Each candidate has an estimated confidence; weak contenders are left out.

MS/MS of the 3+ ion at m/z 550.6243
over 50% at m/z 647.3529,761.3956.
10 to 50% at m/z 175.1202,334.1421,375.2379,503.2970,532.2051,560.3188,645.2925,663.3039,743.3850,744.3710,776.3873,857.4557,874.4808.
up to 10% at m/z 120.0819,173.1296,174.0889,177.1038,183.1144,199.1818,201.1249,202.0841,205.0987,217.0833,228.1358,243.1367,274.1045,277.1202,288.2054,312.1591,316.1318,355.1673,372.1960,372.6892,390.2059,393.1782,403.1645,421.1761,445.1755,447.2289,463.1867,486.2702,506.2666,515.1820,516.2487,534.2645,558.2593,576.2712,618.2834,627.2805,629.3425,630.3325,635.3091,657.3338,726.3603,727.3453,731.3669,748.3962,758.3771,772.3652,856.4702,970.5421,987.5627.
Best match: ISEGFELLNSGQSIR
P(correct): 99%
Formula: C71H116N20O25; Theoretical neutral mass: 1648.8420 Da; Backbone bonds with an ion: 11 of 14; Protein match: All-trans-retinol dehydrogenase [NAD(+)] ADH7 (ADH7, P40394); Protein positions: 367-381; Precursor neutral mass: 1648.851 Da; Stretches of unproven order: I1-S2, E3-F5
Ion assignments: imm F (120.08), a2+ (173.13), int(NS-CO) (174.09), y1+ (175.12), int(GF-CO) (177.10), b2-H2O+ (183.11), b2+ (201.12), int(NS) (202.08), int(GF) (205.10), int(SE) (217.08), int(LN) (228.14), int(EL) (243.14), int(SEG) (274.10), int(FE) (277.12), y2+ (288.21), b3-H2O+ (312.16), int(EGF-H2O) (316.13), int(EGF) (334.14), y7-H2O++ (372.20), y7-NH3++ (372.69), y3+ (375.24), int(FEL) (390.21), int(SEGF) (421.18), int(GFEL) (447.23), int(EGFE) (463.19), y4-NH3+ (486.27), y4+ (503.30), a5+ (506.27), b5-H2O+ (516.25), b5+ (534.26), y5+ (560.32), y6-H2O+ (629.34), a6+ (635.31), b6-H2O+ (645.29), y6+ (647.35), b6+ (663.30), y7-H2O+ (743.39), y7-NH3+ (744.37), a7+ (748.40), b7-H2O+ (758.38), y7+ (761.40), b7+ (776.39), y8-H2O+ (856.47), y8-NH3+ (857.46), y8+ (874.48), y9-NH3+ (970.54), y9+ (987.56)

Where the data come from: The biological material was derived from Homo sapiens. The protein sample was treated with trypsin for digestion. Precursors were fragmented using HCD.